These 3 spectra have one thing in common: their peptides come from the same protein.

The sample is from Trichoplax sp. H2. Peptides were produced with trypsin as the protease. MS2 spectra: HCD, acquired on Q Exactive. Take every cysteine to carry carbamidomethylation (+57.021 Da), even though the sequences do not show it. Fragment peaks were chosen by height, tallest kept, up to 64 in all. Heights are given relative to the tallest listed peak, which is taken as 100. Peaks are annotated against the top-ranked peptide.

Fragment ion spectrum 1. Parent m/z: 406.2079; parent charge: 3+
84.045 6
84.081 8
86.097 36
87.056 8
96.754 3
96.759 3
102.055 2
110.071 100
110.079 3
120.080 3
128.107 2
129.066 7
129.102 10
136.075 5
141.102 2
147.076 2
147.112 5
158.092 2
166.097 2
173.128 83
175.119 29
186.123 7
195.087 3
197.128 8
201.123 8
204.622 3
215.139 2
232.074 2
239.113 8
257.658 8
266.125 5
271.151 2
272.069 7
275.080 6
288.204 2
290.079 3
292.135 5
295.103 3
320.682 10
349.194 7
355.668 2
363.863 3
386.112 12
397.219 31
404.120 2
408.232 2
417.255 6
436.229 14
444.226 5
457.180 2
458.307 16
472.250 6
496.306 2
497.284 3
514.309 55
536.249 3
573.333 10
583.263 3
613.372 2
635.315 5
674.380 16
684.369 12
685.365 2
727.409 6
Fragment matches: 175.119 [y(1)], 417.255 [y(4)], 514.309 [y(5)], 257.658 [y(5)^2], 613.372 [y(6)], 727.409 [y(7)], 444.226 [y(8)^2], 201.123 [b(2)], 158.092 [y(1)-NH3], 497.284 [y(5)-NH3], 173.128 [a(2)], 386.112 [internal ECN-H2O], 404.120 [internal ECN], 84.045 [E-H2O immonium], 84.081 [K-NH3 immonium], 86.097 [L/I immonium], 87.056 [N immonium], 102.055 [E immonium]
Putative peptide: SLECNVPGGKR (confidence 99%)

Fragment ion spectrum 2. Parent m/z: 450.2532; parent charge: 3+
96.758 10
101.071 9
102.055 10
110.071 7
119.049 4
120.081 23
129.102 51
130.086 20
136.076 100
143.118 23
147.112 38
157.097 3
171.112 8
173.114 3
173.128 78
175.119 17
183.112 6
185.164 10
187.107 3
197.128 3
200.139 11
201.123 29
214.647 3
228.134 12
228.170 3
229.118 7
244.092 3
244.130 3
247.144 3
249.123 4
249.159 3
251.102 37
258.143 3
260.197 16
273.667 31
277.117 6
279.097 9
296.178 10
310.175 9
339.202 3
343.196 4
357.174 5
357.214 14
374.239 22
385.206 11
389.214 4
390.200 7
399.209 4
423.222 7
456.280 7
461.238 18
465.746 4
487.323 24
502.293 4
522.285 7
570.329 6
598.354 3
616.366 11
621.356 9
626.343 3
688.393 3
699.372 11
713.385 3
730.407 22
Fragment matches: 147.112 [y(1)], 260.197 [y(2)], 374.239 [y(3)], 487.323 [y(4)], 616.366 [y(5)], 730.407 [y(6)], 228.170 [b(2)], 343.196 [b(3)], 456.280 [b(4)], 310.175 [b(5)^2], 129.102 [y(1)-H2O], 130.086 [y(1)-NH3], 357.214 [y(3)-NH3], 598.354 [y(5)-H2O], 713.385 [y(6)-NH3], 357.174 [internal NEL], 102.055 [E immonium], 136.076 [Y immonium]
Putative peptide: VKDLYNELNLK (confidence 99%)

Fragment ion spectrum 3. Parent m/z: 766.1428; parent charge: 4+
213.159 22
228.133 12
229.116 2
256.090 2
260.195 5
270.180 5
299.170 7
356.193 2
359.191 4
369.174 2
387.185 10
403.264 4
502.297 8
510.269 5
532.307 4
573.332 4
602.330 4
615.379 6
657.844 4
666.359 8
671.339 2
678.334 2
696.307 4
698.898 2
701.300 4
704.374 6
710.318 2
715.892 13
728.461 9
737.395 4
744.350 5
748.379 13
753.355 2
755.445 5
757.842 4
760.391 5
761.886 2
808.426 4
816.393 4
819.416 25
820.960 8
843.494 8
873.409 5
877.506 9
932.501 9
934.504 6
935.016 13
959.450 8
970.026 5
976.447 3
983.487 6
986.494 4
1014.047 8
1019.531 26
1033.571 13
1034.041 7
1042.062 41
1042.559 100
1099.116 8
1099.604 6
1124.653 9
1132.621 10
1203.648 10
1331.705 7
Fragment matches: 403.264 [y(3)], 532.307 [y(4)], 748.379 [y(6)], 819.416 [y(7)], 932.501 [y(8)], 1019.531 [y(9)], 510.269 [y(9)^2], 1132.621 [y(10)], 1203.648 [y(11)], 602.330 [y(11)^2], 1331.705 [y(12)], 666.359 [y(12)^2], 715.892 [y(13)^2], 983.487 [y(26)^3], 387.185 [b(4)], 816.393 [b(14)^2], 657.844 [y(12)-NH3^2], 369.174 [b(4)-H2O], 701.300 [b(12)-H2O^2], 757.842 [b(13)-H2O^2], 359.191 [a(4)], 761.886 [p-NH3^4], 299.170 [internal VQA]
Putative peptide: IGTDIEDNKCSWLVVQALSIASEEQKK (confidence 99%)

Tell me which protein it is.
Farnesyl pyrophosphate synthase (TRIADDRAFT_31406, B3S8W6, Trichoplax adhaerens).

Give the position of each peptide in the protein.
SLECNVPGGKR (48-58), IGTDIEDNKCSWLVVQALSIASEEQKK (257-283), VKDLYNELNLK (300-310).

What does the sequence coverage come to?
A total of 49 of 352 residues (14%).